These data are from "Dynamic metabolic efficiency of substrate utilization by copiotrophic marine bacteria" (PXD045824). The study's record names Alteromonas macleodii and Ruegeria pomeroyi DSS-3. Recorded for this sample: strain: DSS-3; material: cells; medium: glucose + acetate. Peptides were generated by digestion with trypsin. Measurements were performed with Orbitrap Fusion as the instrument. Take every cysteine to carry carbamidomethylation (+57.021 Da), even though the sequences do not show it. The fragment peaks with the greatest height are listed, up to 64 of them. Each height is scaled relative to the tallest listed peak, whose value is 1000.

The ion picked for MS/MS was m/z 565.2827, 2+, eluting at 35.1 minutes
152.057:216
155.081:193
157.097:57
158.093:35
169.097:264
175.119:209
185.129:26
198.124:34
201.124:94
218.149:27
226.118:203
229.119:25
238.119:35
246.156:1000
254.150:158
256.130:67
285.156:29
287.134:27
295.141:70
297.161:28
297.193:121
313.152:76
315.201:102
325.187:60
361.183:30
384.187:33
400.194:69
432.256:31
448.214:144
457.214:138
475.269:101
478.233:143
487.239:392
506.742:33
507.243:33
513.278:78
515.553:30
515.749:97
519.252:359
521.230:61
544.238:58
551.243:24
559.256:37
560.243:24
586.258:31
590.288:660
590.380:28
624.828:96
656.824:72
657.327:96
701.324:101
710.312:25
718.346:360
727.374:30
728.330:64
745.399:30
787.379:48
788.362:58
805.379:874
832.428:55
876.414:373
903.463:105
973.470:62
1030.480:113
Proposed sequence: VGPASQAASDAR
Posterior probability: 0.99
Mods: none; Formula: C45H76N16O18; Monoisotopic mass: 1128.5523 Da; Share of listed intensity explained: 76%; Bond coverage: 11 of 11; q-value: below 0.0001; Protein match: ABC transporter, transmembrane ATP-binding protein (SPO0027, Q5LWH4); Protein's organism: Ruegeria pomeroyi; Order not shown by the fragments: none
Labelled peaks:
152.057:216 = none
155.081:193 = int GP
157.097:57 = b2
158.093:35 = y1-NH3
169.097:264 = int PA
175.119:209 = y1
185.129:26 = none
198.124:34 = none
201.124:94 = none
218.149:27 = none
226.118:203 = int GPA
229.119:25 = none
238.119:35 = int PAS-H2O
246.156:1000 = y2
254.150:158 = b3
256.130:67 = int PAS
285.156:29 = none
287.134:27 = y6-NH3(2+)
295.141:70 = none
297.161:28 = none
297.193:121 = a4
313.152:76 = int GPAS
315.201:102 = none
325.187:60 = b4
361.183:30 = y3
384.187:33 = int PASQ
400.194:69 = none
432.256:31 = none
448.214:144 = y4
457.214:138 = none
475.269:101 = none
478.233:143 = y10-H2O(2+)
487.239:392 = y10(2+)
506.742:33 = y11-H2O(2+)
507.243:33 = y11-H2O(2+) iso1
513.278:78 = none
515.553:30 = none
515.749:97 = y11(2+)
519.252:359 = y5
521.230:61 = none
544.238:58 = none
551.243:24 = none
559.256:37 = none
560.243:24 = none
586.258:31 = none
590.288:660 = y6
590.380:28 = none
624.828:96 = none
656.824:72 = none
657.327:96 = none
701.324:101 = y7-NH3
710.312:25 = none
718.346:360 = y7
727.374:30 = none
728.330:64 = none
745.399:30 = none
787.379:48 = none
788.362:58 = none
805.379:874 = y8
832.428:55 = none
876.414:373 = y9
903.463:105 = none
973.470:62 = y10
1030.480:113 = y11